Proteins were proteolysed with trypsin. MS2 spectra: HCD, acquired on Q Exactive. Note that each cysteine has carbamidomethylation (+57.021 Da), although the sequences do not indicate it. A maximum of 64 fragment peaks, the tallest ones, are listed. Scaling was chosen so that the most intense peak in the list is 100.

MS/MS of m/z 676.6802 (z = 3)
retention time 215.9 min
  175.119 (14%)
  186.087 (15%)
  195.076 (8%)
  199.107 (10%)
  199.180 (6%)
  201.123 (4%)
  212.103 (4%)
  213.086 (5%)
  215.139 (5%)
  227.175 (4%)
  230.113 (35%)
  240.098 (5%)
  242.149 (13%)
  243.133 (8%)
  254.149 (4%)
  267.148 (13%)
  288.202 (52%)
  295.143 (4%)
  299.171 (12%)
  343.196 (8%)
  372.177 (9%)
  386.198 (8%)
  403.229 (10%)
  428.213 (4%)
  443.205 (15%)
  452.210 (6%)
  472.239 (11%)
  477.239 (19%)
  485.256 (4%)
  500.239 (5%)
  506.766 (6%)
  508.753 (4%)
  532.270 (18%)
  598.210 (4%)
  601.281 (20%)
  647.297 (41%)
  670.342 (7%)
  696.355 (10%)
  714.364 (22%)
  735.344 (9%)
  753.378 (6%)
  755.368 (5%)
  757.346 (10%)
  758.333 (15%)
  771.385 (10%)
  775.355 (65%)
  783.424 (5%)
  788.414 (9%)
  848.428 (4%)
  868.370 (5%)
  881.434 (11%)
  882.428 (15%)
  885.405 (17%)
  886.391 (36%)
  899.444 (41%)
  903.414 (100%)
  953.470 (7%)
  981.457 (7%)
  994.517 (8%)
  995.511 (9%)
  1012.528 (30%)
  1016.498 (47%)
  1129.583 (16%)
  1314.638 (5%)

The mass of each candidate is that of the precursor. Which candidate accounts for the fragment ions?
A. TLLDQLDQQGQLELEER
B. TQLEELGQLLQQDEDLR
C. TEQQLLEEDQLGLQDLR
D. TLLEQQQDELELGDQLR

B, sequence TQLEELGQLLQQDEDLR.

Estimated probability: 99%
Fragment annotation: 175.119 (y1); 186.087 (internal GQ); 199.180 (internal LL-CO); 212.103 (b2-H2O); 213.086 (b2-NH3); 215.139 (internal LE-CO); 227.175 (internal LL); 230.113 (b2); 242.149 (internal QL); 243.133 (internal LE); 288.202 (y2); 299.171 (internal LGQ); 343.196 (b3); 372.177 (internal LEE); 386.198 (y3-NH3); 403.229 (y3); 428.213 (internal ELGQ); 443.205 (y7-H2O++); 452.210 (y7++); 472.239 (b4); 485.256 (internal LEEL); 500.239 (y8-NH3++); 508.753 (y8++); 532.270 (y4); 601.281 (b5); 647.297 (y5); 696.355 (b6-H2O); 714.364 (b6); 753.378 (b7-H2O); 757.346 (y6-H2O); 758.333 (y6-NH3); 771.385 (b7); 775.355 (y6); 881.434 (b8-H2O); 885.405 (y7-H2O); 886.391 (y7-NH3); 899.444 (b8); 903.414 (y7); 994.517 (b9-H2O); 995.511 (b9-NH3); 1012.528 (b9); 1016.498 (y8); 1129.583 (y9)